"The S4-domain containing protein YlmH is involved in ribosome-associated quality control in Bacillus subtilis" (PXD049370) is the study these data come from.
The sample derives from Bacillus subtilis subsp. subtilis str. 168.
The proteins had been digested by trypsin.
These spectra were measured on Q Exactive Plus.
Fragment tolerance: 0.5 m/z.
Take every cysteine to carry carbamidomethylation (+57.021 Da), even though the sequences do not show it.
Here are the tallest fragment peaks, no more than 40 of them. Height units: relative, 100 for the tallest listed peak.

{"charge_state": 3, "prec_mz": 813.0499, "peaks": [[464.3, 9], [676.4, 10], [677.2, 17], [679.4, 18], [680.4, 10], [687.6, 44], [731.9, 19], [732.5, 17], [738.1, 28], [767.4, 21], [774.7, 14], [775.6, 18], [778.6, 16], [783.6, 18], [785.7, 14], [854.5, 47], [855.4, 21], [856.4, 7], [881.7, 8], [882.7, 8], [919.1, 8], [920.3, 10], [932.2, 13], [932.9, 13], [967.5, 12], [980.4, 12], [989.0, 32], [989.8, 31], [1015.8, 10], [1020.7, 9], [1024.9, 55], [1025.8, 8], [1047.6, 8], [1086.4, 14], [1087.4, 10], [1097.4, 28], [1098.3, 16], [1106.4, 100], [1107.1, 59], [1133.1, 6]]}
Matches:
#1 ILYANTQLM(ox)PDATISSSETGMR and a sodium ion in place of a proton (+21.982 Da), position not fixed by the fragments, 90%
Protein match: DNA integrity scanning protein DisA (disA, P37573) | Residues: 89-110 | Taxon: Bacillus subtilis
Ion assignments: 464.3 -> y_4; 676.4 -> b_6; 687.6 -> y_13^2; 767.4 -> y_7; 783.6 -> b_14-H2O^2; 854.5 -> y_8; 855.4 -> y_8 iso1; 881.7 -> y_16^2; 932.2 -> y_17^2; 967.5 -> y_9; 989.0 -> y_18^2; 1024.9 -> y_19^2; 1106.4 -> y_20^2